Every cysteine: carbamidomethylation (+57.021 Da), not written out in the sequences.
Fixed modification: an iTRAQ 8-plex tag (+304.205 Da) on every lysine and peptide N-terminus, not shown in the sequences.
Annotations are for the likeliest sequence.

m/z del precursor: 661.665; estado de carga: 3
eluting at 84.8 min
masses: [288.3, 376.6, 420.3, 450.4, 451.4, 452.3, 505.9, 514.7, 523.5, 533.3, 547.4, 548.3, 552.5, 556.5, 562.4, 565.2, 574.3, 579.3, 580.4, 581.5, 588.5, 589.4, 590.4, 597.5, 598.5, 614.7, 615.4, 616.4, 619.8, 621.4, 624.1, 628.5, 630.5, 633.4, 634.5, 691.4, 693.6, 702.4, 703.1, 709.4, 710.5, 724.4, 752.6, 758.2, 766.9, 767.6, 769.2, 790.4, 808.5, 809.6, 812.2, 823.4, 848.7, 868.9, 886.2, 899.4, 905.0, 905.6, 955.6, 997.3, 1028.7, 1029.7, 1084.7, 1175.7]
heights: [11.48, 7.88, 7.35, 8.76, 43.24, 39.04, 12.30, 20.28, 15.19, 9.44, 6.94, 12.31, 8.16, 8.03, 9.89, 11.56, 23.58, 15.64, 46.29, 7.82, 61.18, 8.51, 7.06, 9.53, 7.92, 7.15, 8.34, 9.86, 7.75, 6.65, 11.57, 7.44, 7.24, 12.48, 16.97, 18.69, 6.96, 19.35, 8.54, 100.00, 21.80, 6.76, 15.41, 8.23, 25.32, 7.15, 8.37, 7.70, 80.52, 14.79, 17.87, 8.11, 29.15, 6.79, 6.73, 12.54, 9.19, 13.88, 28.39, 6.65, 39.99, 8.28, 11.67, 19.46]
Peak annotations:
y2 +LR	288.3
y3 +Y	451.4
y4 +E	580.4
y5 +E	709.4
y6 +V	808.5
y7 +F	955.6
y8 +E	1084.7
y9++ +M[Oxidation]	616.4
b2 +FA	523.5
b4 +QT	752.6
b5 +M[Oxidation]	899.4
b6 +E	1028.7
b7 +F	1175.7
b7++	588.5
b9++ +VE	702.4
b11++ +EY	848.7
b12++ +L	905.0
y4-H2O	562.4
b3-H2O	633.4
b3-NH3	634.5
b6-H2O++	505.9
b7-H2O++	579.3
b9-H2O++	693.6
a4	724.4
y4 iso1	581.5
y5 iso1	710.5
y6 iso1	809.6
b6 iso1	1029.7
Best hit: FAQTM[Oxidation]EFVEEYLR - almost certain, 99%
Modifications: oxidation on M5; Chemical formula: C83[13C]7H135N20[15N]O27S; Monoisotopic mass: 1981.9762 Da; Bonds covered: 10 of 12; Order not fixed by the main ion series: F1-A2, Q3-T4

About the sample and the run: The sample was obtained from Rattus rattus. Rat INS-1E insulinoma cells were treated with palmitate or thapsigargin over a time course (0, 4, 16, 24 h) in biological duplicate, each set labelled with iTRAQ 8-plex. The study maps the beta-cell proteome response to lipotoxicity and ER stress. Sample details: material: INS-1E insulinoma cells; strain: INS-1E. For digestion, trypsin was used. Fragmentation: CID; instrument: LTQ Orbitrap Velos. Low-resolution MS/MS; allow 0.5 m/z on fragment masses.